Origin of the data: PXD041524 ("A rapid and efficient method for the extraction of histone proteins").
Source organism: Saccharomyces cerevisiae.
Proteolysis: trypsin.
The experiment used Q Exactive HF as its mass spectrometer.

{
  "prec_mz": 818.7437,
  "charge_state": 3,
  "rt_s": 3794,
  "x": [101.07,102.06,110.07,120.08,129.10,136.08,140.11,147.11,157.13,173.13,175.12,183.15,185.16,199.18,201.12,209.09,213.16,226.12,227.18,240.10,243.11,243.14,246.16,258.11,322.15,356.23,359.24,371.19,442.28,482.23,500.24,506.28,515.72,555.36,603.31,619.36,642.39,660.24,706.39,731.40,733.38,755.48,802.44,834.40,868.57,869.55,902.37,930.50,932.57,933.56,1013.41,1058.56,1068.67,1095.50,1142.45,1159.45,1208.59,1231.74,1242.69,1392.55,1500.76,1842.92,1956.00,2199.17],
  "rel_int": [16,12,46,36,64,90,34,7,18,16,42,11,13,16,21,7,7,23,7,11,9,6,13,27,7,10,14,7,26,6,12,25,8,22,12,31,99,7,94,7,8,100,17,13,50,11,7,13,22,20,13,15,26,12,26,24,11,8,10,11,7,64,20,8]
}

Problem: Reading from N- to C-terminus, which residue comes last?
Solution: Residue: arginine (R).

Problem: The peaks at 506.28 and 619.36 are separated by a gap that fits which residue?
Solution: The interval measures 113.08 and matches leucine or isoleucine (L/I), residue mass 113.08.

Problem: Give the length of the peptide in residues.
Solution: Peptide length = 19 residues.

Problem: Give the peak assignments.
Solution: {"175.12": "y1 +R", "322.15": "y2 +M(ox)", "506.28": "y3 +K(prop)", "619.36": "y4 +I", "706.39": "y5 +S", "932.57": "y7 +LL", "258.11": "b2 +QE", "371.19": "b3 +I", "500.24": "b4 +E", "902.37": "b7 +C(cam)QN", "1159.45": "b9 +QE", "442.28": "y3-CH4SO", "555.36": "y4-CH4SO", "642.39": "y5-CH4SO", "755.48": "y6-CH4SO", "802.44": "y6-NH3", "868.57": "y7-CH4SO", "1068.67": "y9-CH4SO", "1231.74": "y10-CH4SO", "240.10": "b2-H2O", "482.23": "b4-H2O", "1013.41": "b8-NH3", "1142.45": "b9-NH3", "1392.55": "b11-NH3", "101.07": "a1", "102.06": "imm E", "136.08": "imm Y"}

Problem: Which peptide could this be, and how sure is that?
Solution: QEIEC(cam)QNQEYSLLLSIK(prop)M(ox)R, 0.90

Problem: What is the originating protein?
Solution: Keratin, type I cytoskeletal 9 (KRT9, P35527, Homo sapiens), residues 428 to 446.

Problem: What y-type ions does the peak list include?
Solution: y1, y2, y3, y4, y5 and y7.